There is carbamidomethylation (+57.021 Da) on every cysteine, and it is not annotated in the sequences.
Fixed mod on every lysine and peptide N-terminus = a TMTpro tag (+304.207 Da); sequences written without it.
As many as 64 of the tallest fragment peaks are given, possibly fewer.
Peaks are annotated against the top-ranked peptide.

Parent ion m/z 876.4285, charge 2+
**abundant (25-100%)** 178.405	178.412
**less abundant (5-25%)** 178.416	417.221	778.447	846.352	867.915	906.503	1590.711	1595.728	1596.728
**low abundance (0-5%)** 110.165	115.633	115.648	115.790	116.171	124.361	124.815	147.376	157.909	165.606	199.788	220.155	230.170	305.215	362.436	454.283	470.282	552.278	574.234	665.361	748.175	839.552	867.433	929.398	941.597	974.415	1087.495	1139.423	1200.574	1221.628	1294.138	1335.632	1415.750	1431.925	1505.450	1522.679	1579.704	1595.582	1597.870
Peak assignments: 417.221 is y4+, 846.352 is y8+, 974.415 is y9+ +Q, 1087.495 is y10+ +L, 1200.574 is y11+ +L, 552.278 is b2+ +SC, 665.361 is b3+ +L, 778.447 is b4+ +L, 906.503 is b5+ +Q, 1335.632 is b9+, 867.915 is prec-NH3++, 305.215 is cleaved tag
Likeliest peptide: SCLLQGPCDAGNR (85%)
Mods: only the fixed ones
Formula: C64[13C]7H119N21[15N]2O24S2
Calculated monoisotopic mass: 1750.8415 Da
Bonds covered: 5 of 12
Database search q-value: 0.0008
Taxon: Homo sapiens
Neutral mass: 1750.842 Da
Cleavage: one end was not made by the enzyme

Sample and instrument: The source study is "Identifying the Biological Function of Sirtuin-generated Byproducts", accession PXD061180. This sample is of Homo sapiens origin. The sample: strain: HCT116; material: cell lysate; extract: soluble fraction after 48-58 °C heat gradient; multiplexed treatments: water control, O-acetyl-ADP-ribose, ADP-ribose, nicotinamide, NAD, AMP (1 mM each). The digesting enzyme was trypsin. The mass spectrometer used was Orbitrap Fusion Lumos, with HCD as the fragmentation method.